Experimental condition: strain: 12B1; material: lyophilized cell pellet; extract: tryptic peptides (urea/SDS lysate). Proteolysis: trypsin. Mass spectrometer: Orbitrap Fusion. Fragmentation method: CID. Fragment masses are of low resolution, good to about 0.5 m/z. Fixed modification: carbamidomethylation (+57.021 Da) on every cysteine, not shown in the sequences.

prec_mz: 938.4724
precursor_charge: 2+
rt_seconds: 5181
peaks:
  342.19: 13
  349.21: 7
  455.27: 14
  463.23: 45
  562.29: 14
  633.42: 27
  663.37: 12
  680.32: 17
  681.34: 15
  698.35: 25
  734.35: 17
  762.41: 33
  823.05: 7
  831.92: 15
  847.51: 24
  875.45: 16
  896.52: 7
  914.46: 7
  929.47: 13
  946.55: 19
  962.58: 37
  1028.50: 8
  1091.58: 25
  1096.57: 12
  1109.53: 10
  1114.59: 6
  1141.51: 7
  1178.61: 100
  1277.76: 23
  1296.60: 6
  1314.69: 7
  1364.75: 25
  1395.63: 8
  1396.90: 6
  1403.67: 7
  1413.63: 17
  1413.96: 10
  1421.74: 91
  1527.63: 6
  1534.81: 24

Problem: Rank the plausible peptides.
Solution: VNQIGSVSESIEAVNMAK 0.99

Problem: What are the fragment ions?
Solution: b3 (342.19); y3 (349.21); b4 (455.27); y4 (463.23); y5 (562.29); y6 (633.42); b7-H2O (680.32); b7 (698.35); y7 (762.41); y16-H2O++ (823.05); y16++ (831.92); y8 (875.45); b9-H2O (896.52); b9 (914.46); parent-H2O++ (929.47); y9 (962.58); y10 (1091.58); b11-H2O (1096.57); b11 (1114.59); y11 (1178.61); y12 (1277.76); b13-H2O (1296.60); b13 (1314.69); y13 (1364.75); b14-H2O (1395.63); b14-NH3 (1396.90); y14-H2O (1403.67); b14 (1413.63); y14 (1421.74); b15 (1527.63); y15 (1534.81)

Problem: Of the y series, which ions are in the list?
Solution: y3, y4, y5, y6, y7, y8, y9, y10, y11, y12, y13, y14, y15 and y16.

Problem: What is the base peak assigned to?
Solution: The signal at m/z 1178.61 corresponds to y11, namely the last 11 residues (SESIEAVNMAK), charge 1+.

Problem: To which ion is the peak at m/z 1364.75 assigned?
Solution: The peak at m/z 1364.75 is y13: the last 13 residues (SVSESIEAVNMAK), charge 1+.

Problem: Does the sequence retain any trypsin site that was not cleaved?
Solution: Missed cleavages: none.